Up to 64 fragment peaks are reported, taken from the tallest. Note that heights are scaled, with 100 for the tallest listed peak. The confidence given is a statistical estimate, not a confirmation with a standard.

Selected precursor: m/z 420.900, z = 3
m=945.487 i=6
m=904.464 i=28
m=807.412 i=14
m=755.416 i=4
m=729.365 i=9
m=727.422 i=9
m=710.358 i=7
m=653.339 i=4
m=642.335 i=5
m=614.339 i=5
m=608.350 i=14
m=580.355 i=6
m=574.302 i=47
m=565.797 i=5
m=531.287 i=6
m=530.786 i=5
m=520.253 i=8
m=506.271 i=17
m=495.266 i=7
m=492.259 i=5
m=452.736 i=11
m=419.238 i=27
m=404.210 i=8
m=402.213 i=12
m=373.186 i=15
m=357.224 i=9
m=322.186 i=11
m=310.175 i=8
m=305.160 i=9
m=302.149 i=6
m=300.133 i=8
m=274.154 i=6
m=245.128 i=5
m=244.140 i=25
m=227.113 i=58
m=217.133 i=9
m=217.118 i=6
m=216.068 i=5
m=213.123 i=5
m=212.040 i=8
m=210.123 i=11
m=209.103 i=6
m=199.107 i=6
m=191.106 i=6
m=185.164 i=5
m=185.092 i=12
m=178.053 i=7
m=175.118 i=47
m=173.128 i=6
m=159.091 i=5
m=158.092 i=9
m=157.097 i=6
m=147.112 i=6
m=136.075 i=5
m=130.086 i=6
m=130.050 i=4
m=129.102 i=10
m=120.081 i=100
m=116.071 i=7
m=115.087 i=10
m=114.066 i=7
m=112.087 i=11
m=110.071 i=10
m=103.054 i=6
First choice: ISRPPGFSPFR
Reliability: confident
Calculated mass: 1259.6775 Da | Share of listed intensity explained: 64% | Backbone bonds with an ion: 10 of 10 | Order not shown by the fragments: none
Ion assignments:
m=945.487 i=6 n/a
m=904.464 i=28 y8
m=807.412 i=14 y7
m=755.416 i=4 b7
m=729.365 i=9 n/a
m=727.422 i=9 a7
m=710.358 i=7 y6
m=653.339 i=4 y5
m=642.335 i=5 n/a
m=614.339 i=5 n/a
m=608.350 i=14 b6
m=580.355 i=6 a6
m=574.302 i=47 y10++
m=565.797 i=5 n/a
m=531.287 i=6 y9++ isotope
m=530.786 i=5 y9++
m=520.253 i=8 n/a
m=506.271 i=17 y4
m=495.266 i=7 n/a
m=492.259 i=5 n/a
m=452.736 i=11 y8++
m=419.238 i=27 y3
m=404.210 i=8 y7++
m=402.213 i=12 y3-NH3
m=373.186 i=15 n/a
m=357.224 i=9 b3
m=322.186 i=11 y2
m=310.175 i=8 n/a
m=305.160 i=9 y2-NH3
m=302.149 i=6 PGF internal
m=300.133 i=8 n/a
m=274.154 i=6 n/a
m=245.128 i=5 y4-NH3++
m=244.140 i=25 SR internal
m=227.113 i=58 n/a
m=217.133 i=9 n/a
m=217.118 i=6 n/a
m=216.068 i=5 n/a
m=213.123 i=5 n/a
m=212.040 i=8 n/a
m=210.123 i=11 y3++
m=209.103 i=6 n/a
m=199.107 i=6 n/a
m=191.106 i=6 n/a
m=185.164 i=5 n/a
m=185.092 i=12 SP internal
m=178.053 i=7 n/a
m=175.118 i=47 y1
m=173.128 i=6 a2
m=159.091 i=5 n/a
m=158.092 i=9 y1-NH3
m=157.097 i=6 SP-CO internal
m=147.112 i=6 n/a
m=136.075 i=5 n/a
m=130.086 i=6 n/a
m=130.050 i=4 n/a
m=129.102 i=10 n/a
m=120.081 i=100 F immonium
m=116.071 i=7 n/a
m=115.087 i=10 n/a
m=114.066 i=7 n/a
m=112.087 i=11 R-NH3 immonium
m=110.071 i=10 n/a
m=103.054 i=6 n/a

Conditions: organism=Rattus norvegicus. Conditions of this sample: method: nanoLC-MS/MS, data-dependent acquisition, label-free. Cleavage enzyme: trypsin.